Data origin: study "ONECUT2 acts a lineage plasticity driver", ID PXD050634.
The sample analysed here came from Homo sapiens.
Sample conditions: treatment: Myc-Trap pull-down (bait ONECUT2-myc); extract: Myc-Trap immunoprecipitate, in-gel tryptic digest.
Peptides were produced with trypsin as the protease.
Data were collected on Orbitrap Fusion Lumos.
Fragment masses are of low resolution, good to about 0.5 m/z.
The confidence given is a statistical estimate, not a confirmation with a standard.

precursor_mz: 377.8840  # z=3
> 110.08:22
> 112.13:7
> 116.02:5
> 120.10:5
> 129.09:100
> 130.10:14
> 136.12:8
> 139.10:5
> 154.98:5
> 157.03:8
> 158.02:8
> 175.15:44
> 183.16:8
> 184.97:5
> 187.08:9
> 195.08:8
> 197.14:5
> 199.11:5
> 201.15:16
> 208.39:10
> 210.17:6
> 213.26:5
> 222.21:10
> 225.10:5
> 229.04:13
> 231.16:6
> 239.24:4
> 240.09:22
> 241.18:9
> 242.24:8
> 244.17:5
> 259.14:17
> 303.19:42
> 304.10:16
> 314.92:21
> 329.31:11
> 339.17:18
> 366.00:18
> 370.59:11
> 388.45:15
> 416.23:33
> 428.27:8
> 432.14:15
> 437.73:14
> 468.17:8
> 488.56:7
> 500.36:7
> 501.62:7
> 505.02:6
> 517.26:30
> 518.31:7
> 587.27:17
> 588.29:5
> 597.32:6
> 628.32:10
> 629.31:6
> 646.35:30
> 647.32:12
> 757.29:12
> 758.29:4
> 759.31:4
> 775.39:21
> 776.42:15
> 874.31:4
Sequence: EKVEETLKR
Posterior probability: 99%
PTMs: none; Monoisotopic mass: 1130.6295 Da; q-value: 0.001; Source protein: Probable ATP-dependent RNA helicase DDX49 (DDX49, Q9Y6V7); Neutral mass: 1130.630 Da
Fragment assignments: 175.15 y1, 303.19 y2, 416.23 y3, 646.35 y5, 517.26 y4, 240.09 b2-H2O, 775.39 y6, 339.17 b3-H2O, 259.14 y4++ or y6+++, 388.45 y6++, 437.73 y7++, 647.32 y5 isotope, 628.32 y5-H2O, 157.03 y1-H2O, 468.17 b4-H2O, 518.31 y4 isotope